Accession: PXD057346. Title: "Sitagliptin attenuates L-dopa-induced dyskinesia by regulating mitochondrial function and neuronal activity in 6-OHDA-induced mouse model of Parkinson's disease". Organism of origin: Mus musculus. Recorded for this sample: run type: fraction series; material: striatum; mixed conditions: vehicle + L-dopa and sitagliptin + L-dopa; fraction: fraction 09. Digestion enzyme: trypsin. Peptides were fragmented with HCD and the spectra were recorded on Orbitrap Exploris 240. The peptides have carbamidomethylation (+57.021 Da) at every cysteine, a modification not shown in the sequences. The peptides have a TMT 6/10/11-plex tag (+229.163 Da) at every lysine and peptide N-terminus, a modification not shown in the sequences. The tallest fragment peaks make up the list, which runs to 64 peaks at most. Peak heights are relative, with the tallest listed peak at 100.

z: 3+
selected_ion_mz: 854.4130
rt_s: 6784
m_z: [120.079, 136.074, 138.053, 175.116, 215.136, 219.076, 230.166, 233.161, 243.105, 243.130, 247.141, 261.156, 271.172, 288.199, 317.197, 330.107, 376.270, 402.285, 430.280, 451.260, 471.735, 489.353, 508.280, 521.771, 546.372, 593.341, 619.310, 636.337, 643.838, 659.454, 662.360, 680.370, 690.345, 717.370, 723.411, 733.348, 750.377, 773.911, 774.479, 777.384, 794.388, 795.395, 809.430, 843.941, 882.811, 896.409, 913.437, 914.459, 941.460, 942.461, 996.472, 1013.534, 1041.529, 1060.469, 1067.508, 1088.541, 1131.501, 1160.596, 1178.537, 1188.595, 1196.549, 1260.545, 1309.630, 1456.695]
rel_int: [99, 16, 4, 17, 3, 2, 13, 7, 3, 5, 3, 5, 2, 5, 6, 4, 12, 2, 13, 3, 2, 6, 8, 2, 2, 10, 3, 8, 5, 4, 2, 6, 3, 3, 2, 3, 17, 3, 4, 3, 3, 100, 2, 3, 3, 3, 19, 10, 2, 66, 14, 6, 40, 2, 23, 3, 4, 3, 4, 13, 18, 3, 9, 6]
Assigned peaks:
| m/z | ion |
|---|---|
| 120.079 | imm F |
| 136.074 | imm Y |
| 175.116 | y1 |
| 215.136 | internal LE-CO |
| 219.076 | internal AM(ox) |
| 230.166 | whole tag |
| 233.161 | internal FL-CO |
| 243.105 | internal NQ |
| 243.130 | internal LE |
| 247.141 | internal FV |
| 261.156 | internal FL |
| 271.172 | y2-NH3 |
| 288.199 | y2 |
| 317.197 | b1 |
| 402.285 | a2 |
| 430.280 | b2 |
| 451.260 | y3 |
| 508.280 | y4 |
| 593.341 | b3 |
| 619.310 | y5-NH3 |
| 636.337 | y5 |
| 662.360 | b4-H2O |
| 680.370 | b4 |
| 733.348 | y6-NH3 |
| 750.377 | y6 |
| 777.384 | b5-H2O |
| 795.395 | b5 |
| 896.409 | y7-NH3 |
| 913.437 | y7 |
| 942.461 | b6 |
| 996.472 | y8-CH4SO |
| 1013.534 | a7 |
| 1041.529 | b7 |
| 1060.469 | y8 |
| 1067.508 | y9-CH4SO |
| 1131.501 | y9 |
| 1160.596 | a8 |
| 1188.595 | b8 |
| 1196.549 | y10-CH4SO |
| 1260.545 | y10 |
| 1309.630 | y11-CH4SO |
| 1456.695 | y12-CH4SO |
Proposed peptides: {"SIYSDFVFLEAM(ox)YNQGYIR": "99%"}
Bonds covered: 18 of 18
From protein: NADH dehydrogenase [ubiquinone] 1 alpha subcomplex subunit 10, mitochondrial (Ndufa10, Q99LC3)
Taxon: Mus musculus
Precursor neutral mass: 2560.217 Da